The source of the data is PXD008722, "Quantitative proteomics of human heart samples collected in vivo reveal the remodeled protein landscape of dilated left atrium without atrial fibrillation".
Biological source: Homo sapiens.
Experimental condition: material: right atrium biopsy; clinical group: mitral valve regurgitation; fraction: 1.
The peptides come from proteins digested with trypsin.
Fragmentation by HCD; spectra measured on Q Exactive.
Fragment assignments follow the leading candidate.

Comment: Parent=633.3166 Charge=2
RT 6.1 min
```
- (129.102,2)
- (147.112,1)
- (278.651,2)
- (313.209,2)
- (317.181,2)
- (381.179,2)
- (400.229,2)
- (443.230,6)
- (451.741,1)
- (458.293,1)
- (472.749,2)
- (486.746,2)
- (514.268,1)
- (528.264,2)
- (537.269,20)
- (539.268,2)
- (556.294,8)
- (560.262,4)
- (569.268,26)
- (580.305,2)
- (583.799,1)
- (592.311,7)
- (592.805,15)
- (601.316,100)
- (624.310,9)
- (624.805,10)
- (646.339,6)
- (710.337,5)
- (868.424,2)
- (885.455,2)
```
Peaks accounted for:
129.102,y1-H2O
147.112,y1
313.209,b2
317.181,y3-CH4SO
381.179,y3
443.230,b7 2+
486.746,b8 2+
539.268,b4-NH3
556.294,b4
560.262,b9 2+
601.316,prec-CH4SO 2+
624.310,prec-H2O 2+
624.805,prec-NH3 2+
646.339,y6-CH4SO
710.337,y6
868.424,b7-NH3
885.455,b7
Suggested sequence: RRQDSLESM[Oxidation]K (0.99)
Theoretical neutral mass: 1264.6194 Da; Error: -0.6 ppm; Matched intensity: 67%; Bond coverage: 5 of 9; Protein: Desmoplakin (DSP, P15924); Protein's organism: Homo sapiens; Observed mass: 1264.619 Da